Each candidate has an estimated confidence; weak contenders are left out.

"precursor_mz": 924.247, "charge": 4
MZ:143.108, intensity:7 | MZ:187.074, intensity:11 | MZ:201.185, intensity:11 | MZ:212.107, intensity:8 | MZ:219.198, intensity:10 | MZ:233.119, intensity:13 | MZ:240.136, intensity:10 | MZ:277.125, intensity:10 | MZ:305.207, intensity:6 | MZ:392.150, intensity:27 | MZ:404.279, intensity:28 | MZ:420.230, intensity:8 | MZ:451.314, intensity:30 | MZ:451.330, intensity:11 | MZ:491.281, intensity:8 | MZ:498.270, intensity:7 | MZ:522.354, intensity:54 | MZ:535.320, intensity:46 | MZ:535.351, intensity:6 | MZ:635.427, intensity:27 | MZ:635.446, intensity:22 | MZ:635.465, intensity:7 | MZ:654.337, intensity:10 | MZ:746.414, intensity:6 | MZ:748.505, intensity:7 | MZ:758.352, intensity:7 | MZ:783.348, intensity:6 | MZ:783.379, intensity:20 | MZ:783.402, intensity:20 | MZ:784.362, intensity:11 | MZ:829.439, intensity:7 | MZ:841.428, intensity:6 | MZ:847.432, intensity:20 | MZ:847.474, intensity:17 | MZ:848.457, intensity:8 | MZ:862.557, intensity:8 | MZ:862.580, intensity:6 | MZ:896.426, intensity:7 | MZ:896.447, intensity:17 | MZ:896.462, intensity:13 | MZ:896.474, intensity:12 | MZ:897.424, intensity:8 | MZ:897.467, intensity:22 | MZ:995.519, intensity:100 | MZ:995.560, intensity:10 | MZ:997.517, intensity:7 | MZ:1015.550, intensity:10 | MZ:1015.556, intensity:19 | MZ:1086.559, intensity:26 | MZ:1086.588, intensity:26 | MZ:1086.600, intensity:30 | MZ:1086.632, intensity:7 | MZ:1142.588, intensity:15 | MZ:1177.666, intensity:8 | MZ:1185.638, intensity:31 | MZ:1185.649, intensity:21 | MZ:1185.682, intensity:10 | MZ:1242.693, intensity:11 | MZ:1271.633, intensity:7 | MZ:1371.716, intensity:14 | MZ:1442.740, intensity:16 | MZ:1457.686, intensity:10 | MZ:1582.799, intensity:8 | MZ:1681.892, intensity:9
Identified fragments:
m/z 404.279: b1
m/z 451.314: y1
m/z 522.354: y2
m/z 535.320: b2
m/z 635.446: y3
m/z 746.414: b4
m/z 829.439: b5-H2O
m/z 847.474: b5
m/z 862.557: y5
m/z 1015.556: b7
m/z 1086.588: b8
m/z 1177.666: y8
m/z 1185.649: b9
m/z 1242.693: b10
m/z 1371.716: b11
m/z 1442.740: b12
m/z 1582.799: b14-H2O
m/z 1681.892: b15-H2O
What it could be:
1) [iTRAQ8plex]-VMPNTPAAVGEAASVMSLGGAATEEDANLIAK[iTRAQ8plex], probability 0.90
PTMs: an iTRAQ 8-plex tag on the N-terminus and an iTRAQ 8-plex tag on K32
Chemical formula: C144[13C]14H265N41[15N]2O53S2
Monoisotopic mass: 3692.9215 Da
Cleavages seen: 15 of 31
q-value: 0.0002
Protein match: Pyrroline-5-carboxylate reductase (Ahy_A06g026881, A0A445CM34)
Position in protein: 155-186

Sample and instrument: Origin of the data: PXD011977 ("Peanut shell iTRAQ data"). This sample is of Arachis hypogaea origin. The sample: run type: fraction series; material: shell; extract: high-pH reversed-phase peptide fraction; itraq channels: mixed treatment conditions. The proteins underwent trypsin digestion. The data come from TripleTOF 5600.